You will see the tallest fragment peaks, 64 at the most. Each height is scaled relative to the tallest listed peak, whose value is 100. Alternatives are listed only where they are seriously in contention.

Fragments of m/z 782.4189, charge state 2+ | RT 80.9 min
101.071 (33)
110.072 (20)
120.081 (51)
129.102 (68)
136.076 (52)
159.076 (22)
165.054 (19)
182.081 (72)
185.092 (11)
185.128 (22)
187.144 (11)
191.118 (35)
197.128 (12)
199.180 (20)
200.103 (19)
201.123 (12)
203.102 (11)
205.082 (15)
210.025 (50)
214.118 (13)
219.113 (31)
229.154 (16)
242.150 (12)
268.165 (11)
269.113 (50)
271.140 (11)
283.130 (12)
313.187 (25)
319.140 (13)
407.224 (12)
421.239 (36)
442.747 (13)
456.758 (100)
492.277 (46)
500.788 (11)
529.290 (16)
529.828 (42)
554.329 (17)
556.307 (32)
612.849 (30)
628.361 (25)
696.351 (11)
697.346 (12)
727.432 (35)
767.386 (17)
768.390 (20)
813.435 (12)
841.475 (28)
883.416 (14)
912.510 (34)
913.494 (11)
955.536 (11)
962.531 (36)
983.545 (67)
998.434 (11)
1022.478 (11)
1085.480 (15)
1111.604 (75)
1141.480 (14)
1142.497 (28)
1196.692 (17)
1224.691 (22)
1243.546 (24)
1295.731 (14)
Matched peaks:
182.081,y1 +Y
269.113,y2 +S
529.290,b5
628.361,b6 +V
727.432,b7 +V
841.475,b8 +N
421.239,b8++
912.510,b9 +A
456.758,b9++
983.545,b10 +A
492.277,b10++
1111.604,b11 +Q
556.307,b11++
1224.691,b12 +L
612.849,b12++
1295.731,b13 +A
1196.692,a12
159.076,internal AS
185.128,internal LA
200.103,internal AQ
214.118,internal VN
242.150,internal QL
271.140,internal AAQ
313.187,internal VVN
101.071,imm(Q)
136.076,imm(Y)
Sequences that fit:
1. MARAVVVNAAQLASY (0.99)
Modified residues: none
Formula: C68H114N20O20S
Monoisotopic mass: 1562.8239 Da
Precursor mass error: -0.4 ppm
Share of listed intensity explained: 55%
Bonds covered: 10 of 14
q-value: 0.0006
Protein match: Mitochondrial 2-oxoglutarate/malate carrier protein (SLC25A11, Q02978)

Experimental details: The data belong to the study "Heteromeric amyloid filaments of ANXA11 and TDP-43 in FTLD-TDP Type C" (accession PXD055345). Taxon: Homo sapiens. Experimental condition: material: prefrontal cortex, sarkosyl-insoluble filament extract; clinical group: FTLD-TDP type C; extract: sarkosyl-insoluble, chymotrypsin digest; fraction: 3. Proteins were subjected to digestion with chymotrypsin. MS/MS on Q Exactive Plus, fragmentation by HCD.